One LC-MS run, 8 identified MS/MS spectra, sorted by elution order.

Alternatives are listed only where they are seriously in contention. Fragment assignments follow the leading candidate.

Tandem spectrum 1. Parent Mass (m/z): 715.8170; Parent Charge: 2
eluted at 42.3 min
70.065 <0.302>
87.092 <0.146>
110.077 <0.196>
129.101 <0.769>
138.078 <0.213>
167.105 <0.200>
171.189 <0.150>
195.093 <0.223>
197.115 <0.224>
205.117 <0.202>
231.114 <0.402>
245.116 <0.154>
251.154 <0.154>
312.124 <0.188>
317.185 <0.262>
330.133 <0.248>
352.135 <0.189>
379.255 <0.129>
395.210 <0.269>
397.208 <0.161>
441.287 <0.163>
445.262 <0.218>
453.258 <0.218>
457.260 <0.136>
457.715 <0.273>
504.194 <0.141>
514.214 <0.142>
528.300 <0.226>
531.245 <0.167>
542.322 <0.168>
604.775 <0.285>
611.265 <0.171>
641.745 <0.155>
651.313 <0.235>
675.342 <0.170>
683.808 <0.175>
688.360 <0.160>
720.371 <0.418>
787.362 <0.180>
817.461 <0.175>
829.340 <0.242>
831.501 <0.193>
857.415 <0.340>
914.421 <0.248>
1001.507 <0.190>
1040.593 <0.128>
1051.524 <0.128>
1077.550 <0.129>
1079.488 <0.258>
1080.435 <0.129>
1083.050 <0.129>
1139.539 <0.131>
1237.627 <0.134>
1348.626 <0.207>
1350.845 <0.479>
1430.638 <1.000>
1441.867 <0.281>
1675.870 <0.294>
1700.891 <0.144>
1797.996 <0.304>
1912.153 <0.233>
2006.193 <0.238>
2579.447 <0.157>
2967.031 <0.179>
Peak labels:
457.72	b9-H2O++
1079.49	b10
330.13	b3
914.42	b9-H2O
651.31	b6
352.14	y2
312.12	b3-H2O
683.81	precursor-CH4SO++
531.25	b10-H2O++
Best match: EEALHASHGFM[Oxidation]W (85%)
Elemental formula: C64H87N17O19S
Share of listed intensity explained: 14%
Bonds covered: 3 of 11
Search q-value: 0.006
Order not fixed by the main ion series: E1-A3, L4-A6, S7-F10, M11-W12

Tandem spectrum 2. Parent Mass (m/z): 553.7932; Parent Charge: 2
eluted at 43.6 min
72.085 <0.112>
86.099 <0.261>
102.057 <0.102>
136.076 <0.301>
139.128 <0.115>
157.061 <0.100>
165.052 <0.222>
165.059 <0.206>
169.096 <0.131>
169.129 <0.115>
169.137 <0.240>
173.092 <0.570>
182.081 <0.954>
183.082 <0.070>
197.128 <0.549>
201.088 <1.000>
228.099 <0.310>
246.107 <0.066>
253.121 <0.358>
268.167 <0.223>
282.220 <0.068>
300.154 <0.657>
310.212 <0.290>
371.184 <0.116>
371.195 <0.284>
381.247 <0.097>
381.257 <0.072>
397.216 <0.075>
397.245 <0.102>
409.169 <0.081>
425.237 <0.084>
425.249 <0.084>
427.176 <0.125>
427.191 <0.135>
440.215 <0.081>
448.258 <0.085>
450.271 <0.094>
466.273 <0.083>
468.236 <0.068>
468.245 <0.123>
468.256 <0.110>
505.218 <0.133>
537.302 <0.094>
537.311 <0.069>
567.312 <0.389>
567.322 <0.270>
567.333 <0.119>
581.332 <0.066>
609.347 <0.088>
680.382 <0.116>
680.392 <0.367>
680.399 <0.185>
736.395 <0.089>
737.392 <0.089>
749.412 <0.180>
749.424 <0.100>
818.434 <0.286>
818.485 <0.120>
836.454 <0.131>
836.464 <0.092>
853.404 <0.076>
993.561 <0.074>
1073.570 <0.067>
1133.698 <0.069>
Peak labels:
201.09	b2
182.08	y1
300.15	b3
173.09	a2
197.13	internal PV
567.31	b6
253.12	y2
228.10	internal SSA-H2O
136.08	imm(Y)
310.21	internal PVI
371.20	b4
86.10	imm(L/I)
268.17	internal VAP
680.40	b7
169.10	internal AP
836.45	b9-H2O
427.18	y4
468.25	b5
397.25	internal PVIS
749.42	b8-H2O
381.25	internal APVI
736.40	y7
409.17	y4-H2O
183.08	y1 M+1
246.11	internal SSA
Best match: AEVAPVISSAY (99%)
Elemental formula: C50H79N11O17
Share of listed intensity explained: 61%
Bonds covered: 8 of 10
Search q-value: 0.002
Order not fixed by the main ion series: A1-E2

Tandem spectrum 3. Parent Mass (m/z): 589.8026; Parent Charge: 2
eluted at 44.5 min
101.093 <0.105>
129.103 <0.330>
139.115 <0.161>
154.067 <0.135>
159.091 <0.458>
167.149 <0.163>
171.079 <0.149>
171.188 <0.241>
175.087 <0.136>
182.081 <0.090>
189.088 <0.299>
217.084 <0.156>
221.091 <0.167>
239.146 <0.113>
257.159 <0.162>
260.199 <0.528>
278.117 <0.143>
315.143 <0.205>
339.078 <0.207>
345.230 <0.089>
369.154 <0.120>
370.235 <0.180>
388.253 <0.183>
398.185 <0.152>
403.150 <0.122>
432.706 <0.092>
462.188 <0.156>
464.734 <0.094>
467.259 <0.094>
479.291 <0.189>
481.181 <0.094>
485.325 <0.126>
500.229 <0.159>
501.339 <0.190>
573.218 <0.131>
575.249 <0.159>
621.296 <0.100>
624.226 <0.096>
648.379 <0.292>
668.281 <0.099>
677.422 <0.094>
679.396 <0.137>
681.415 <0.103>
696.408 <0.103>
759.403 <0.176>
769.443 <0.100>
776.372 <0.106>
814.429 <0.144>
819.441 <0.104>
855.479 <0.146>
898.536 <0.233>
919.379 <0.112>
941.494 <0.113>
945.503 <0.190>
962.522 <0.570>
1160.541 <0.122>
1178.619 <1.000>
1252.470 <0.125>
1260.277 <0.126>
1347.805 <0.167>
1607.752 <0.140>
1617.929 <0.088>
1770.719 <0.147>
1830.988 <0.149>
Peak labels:
962.52	y7
260.20	y2
159.09	imm(W)
189.09	a2
648.38	y5
501.34	y4
945.50	y7-NH3
388.25	y3
759.40	y6-NH3
217.08	b2
Best match: SEWQM[Oxidation]IQKL (99%)
Elemental formula: C52H83N13O16S
Share of listed intensity explained: 27%
Bonds covered: 5 of 8
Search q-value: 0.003
Order not fixed by the main ion series: S1-E2, W3-Q4, K8-L9

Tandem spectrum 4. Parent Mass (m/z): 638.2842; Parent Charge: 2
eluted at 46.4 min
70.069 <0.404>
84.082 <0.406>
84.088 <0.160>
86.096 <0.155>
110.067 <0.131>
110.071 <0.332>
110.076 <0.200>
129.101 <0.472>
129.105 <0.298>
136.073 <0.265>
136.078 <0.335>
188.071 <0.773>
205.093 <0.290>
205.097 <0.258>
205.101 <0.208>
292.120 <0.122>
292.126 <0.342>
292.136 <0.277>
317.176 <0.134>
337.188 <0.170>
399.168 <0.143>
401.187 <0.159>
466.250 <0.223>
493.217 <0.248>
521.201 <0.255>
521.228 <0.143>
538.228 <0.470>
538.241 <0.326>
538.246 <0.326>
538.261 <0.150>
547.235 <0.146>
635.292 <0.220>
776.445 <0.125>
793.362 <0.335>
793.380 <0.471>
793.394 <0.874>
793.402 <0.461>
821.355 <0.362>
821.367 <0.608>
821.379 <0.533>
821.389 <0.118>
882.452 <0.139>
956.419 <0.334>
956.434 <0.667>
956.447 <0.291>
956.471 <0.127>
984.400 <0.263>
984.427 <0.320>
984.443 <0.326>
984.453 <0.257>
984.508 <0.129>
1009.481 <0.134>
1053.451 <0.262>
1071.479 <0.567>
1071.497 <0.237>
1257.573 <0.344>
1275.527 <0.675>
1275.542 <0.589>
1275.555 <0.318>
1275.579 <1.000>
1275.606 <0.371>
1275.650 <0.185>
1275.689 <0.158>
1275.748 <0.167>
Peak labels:
956.43	a7
821.37	b6
1071.48	b8
292.13	y2
136.08	imm(Y)
110.07	imm(H)
538.24	b4
984.43	b7
1275.56	precursor
1053.45	b8-H2O
205.10	y1
521.20	b4-NH3
635.29	b5
Best match: HERDPWYSW (99%)
Elemental formula: C60H74N16O16
Share of listed intensity explained: 24%
Bonds covered: 5 of 8
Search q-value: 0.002
Order not fixed by the main ion series: H1-D4

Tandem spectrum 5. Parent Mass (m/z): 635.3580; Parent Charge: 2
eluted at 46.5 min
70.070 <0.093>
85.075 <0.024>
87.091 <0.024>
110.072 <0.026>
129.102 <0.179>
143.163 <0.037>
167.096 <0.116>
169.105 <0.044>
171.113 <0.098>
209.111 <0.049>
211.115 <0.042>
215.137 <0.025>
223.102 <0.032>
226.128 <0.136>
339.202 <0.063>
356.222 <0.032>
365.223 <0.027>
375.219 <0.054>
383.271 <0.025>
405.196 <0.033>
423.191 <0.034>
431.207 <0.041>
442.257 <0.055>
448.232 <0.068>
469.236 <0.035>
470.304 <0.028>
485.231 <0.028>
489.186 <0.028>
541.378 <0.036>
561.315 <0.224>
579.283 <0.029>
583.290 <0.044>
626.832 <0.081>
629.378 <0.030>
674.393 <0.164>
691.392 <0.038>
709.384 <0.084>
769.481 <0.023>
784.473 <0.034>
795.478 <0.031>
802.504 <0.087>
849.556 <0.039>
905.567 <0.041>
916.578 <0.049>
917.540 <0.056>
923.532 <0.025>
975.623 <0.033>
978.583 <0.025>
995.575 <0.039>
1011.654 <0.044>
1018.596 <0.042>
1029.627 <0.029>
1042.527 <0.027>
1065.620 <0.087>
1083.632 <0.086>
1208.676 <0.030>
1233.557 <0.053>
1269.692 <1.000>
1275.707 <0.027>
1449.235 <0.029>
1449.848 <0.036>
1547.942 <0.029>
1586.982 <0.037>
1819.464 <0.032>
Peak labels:
561.32	y4
674.39	y5
1065.62	b9
802.50	y6
709.38	b6
626.83	precursor-NH3++
448.23	y3
431.21	y3-NH3
691.39	b6-H2O
784.47	y6-H2O
579.28	b5-NH3
1029.63	y8
978.58	b8
Best match: [Gln->pyro-Glu]-QELNKILRSW (99%)
Elemental formula: C58H92N16O16
Share of listed intensity explained: 23%
Bonds covered: 7 of 9
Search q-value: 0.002
Order not fixed by the main ion series: Q1-E2, L3-N4

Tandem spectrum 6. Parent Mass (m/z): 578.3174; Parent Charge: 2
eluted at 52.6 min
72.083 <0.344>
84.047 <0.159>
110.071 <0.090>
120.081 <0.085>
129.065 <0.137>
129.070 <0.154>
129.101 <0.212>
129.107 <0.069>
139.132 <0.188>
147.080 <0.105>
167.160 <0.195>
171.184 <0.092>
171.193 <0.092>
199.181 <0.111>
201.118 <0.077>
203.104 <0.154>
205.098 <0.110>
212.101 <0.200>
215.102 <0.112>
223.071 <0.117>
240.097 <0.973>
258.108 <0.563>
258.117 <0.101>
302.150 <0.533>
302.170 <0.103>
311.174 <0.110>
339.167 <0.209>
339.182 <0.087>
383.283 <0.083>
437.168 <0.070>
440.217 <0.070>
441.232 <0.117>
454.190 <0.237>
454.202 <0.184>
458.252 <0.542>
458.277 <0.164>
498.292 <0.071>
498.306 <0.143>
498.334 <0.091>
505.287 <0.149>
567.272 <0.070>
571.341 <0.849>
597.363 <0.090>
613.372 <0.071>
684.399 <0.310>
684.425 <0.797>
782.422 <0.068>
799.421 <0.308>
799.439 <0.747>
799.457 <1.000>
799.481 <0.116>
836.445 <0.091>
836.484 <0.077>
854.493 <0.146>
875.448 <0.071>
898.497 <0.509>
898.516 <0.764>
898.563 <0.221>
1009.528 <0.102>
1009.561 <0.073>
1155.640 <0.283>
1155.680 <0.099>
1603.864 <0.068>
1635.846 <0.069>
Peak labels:
240.10	b2-H2O
571.34	y4
684.43	y5
898.52	y7
799.44	y6
258.11	b2
458.25	y3
302.15	y2
72.08	imm(V)
454.19	b4-H2O
339.17	b3-H2O
505.29	y8-NH3++
498.31	internal DLIR
441.23	y3-NH3
215.10	internal VD
205.10	y1
1009.56	y8-NH3
567.27	b5-H2O
782.42	y6-NH3
Best match: EQVDLIRPW (99%)
Elemental formula: C53H82N14O15
Share of listed intensity explained: 51%
Bonds covered: 7 of 8
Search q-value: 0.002
Order not fixed by the main ion series: E1-Q2

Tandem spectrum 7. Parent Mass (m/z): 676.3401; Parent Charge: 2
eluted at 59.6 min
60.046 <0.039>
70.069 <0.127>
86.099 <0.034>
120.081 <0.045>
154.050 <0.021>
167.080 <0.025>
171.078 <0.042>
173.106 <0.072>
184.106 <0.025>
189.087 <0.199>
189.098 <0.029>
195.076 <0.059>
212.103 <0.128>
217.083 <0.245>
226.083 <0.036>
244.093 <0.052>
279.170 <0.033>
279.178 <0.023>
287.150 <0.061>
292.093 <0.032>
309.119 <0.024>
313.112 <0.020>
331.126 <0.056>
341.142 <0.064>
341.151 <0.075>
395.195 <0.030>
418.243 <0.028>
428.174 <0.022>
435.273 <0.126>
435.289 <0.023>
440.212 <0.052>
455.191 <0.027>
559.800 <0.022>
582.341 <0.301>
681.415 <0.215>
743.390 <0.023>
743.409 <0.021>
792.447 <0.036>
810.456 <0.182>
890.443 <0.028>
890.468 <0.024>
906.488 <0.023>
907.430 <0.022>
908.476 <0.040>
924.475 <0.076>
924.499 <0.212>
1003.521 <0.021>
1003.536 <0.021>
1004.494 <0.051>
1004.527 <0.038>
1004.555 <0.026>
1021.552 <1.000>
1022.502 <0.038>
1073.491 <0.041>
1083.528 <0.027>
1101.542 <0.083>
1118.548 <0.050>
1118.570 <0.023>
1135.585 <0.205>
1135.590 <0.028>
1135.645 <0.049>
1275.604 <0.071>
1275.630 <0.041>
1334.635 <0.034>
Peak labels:
1021.55	y8
582.34	y4
217.08	b2
681.42	y5
924.50	y7
189.09	a2
810.46	y6
212.10	internal NP
435.27	y3
331.13	b3
244.09	internal EN
440.21	internal PNEV
120.08	imm(F)
1073.49	b9
1004.53	y8-NH3
792.45	y6-H2O
226.08	internal EN-H2O
86.10	imm(L/I)
279.17	y2
1135.59	y9
418.24	y3-NH3
455.19	internal ENPN
1118.57	y9-NH3
743.39	internal PNEVFR
906.49	y7-H2O
428.17	b4
1003.54	y8-H2O
313.11	b3-H2O
Best match: SENPNEVFRFL (99%)
Elemental formula: C61H90N16O19
Share of listed intensity explained: 66%
Bonds covered: 8 of 10
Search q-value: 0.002
Order not fixed by the main ion series: S1-E2, F10-L11

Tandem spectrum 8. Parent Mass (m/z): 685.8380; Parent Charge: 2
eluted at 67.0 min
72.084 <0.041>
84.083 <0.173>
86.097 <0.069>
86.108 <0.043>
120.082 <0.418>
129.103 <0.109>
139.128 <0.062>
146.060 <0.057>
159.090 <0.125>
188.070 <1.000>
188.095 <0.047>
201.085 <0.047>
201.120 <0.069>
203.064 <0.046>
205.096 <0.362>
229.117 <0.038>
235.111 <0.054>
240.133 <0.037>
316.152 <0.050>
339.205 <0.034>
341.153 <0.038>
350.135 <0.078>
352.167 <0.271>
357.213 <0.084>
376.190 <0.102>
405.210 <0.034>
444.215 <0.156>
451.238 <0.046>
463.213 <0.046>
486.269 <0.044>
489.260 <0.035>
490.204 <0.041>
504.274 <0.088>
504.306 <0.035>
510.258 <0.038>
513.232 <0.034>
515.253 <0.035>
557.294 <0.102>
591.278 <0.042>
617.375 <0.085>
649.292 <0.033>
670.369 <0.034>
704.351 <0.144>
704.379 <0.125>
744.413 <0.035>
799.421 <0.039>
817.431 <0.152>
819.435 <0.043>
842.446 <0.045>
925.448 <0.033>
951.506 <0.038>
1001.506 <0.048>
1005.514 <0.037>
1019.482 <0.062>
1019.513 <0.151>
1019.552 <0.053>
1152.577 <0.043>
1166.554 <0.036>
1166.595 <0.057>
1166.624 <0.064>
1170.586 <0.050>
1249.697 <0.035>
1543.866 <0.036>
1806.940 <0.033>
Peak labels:
120.08	imm(F)
205.10	y1
352.17	y2
444.22	b4
817.43	b7
1019.51	b9
704.35	b6
159.09	imm(W)
557.29	b5
376.19	internal DLF
357.21	internal KDL
350.14	internal SDF
86.10	imm(L/I)
1170.59	y9
316.15	internal ISD
1001.51	b9-H2O
201.09	b2
1152.58	y9-H2O
799.42	b7-H2O
510.26	b9++
1166.55	b10
649.29	y5-H2O
Best match: AEKDLFISDFW (99%)
Elemental formula: C66H91N13O19
Share of listed intensity explained: 45%
Bonds covered: 7 of 10
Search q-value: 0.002
Order not fixed by the main ion series: A1-E2, K3-D4, S8-D9

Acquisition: Biological source: Homo sapiens. Non-denaturing cell lysis, MHC class I immunoaffinity purification with pan-HLA class I antibody W6/32, acid elution of peptides, fractionation into 9 peptide pools per line; DDA on a SCIEX TripleTOF 5600+. The sample: strain: LCL 721.220; material: B-lymphoblast cell line; genotype: HLA-B*44:02 with tapasin; extract: MHC class I immunoaffinity purified peptides, acid eluted; fraction: 5. Protease treatment was omitted before the peptides were measured. Instrument = TripleTOF 5600.